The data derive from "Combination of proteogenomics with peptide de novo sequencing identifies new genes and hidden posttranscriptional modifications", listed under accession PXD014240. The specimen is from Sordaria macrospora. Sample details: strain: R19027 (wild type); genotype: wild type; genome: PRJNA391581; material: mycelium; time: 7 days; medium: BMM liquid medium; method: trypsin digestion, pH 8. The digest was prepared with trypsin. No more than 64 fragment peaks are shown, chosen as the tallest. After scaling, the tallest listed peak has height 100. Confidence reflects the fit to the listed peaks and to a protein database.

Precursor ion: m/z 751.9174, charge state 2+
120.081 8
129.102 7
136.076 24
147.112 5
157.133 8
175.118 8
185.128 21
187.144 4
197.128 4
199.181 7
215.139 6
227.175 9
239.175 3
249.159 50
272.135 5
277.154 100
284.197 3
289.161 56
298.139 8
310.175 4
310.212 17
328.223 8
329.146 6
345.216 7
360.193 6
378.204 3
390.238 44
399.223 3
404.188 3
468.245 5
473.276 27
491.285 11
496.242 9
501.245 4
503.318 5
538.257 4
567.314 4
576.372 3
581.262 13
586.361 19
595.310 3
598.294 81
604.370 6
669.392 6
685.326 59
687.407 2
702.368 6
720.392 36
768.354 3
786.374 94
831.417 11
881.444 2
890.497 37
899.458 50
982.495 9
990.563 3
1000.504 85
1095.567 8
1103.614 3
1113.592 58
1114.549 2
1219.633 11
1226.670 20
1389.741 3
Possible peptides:
1) IYILTLTSPPDNR (firm)
Modified residues: none
Chemical formula: C68H111N17O21
Calculated mass: 1501.8140 Da
Precursor mass error: +4.1 ppm
Share of listed intensity explained: 76%
Bonds covered: 12 of 12
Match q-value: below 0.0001
Stretches of unproven order: none
Ion assignments: b2 = 277.154, y7 = 786.374, y9 = 1000.504, y5 = 598.294, y6 = 685.326, y10 = 1113.592, y2 = 289.161, a2 = 249.159, y8 = 899.458, b3 = 390.238, Y immonium = 136.076, y11 = 1226.670, b5-H2O = 586.361, ILT-H2O internal = 310.212, y5-NH3 = 581.262, YILT internal = 491.285, y9-H2O = 982.495, IL internal = 227.175, ILT internal = 328.223, y1 = 175.118, IL-CO internal = 199.181, LT internal = 215.139, b5 = 604.370, y2-NH3 = 272.135, b4 = 503.318, LT-CO internal = 187.144, LT-H2O internal = 197.128, y4 = 501.245, a5 = 576.372, y12 = 1389.741, y3 = 404.188, y8-H2O = 881.444
Probably mixed in: LAVDNVGLPAELYK [z=2] - y1 = 147.112, b2 = 185.128, b3 = 284.197, y2 = 310.175, b4 = 399.223, y6 = 720.392, y8 = 890.497, y10 = 1103.614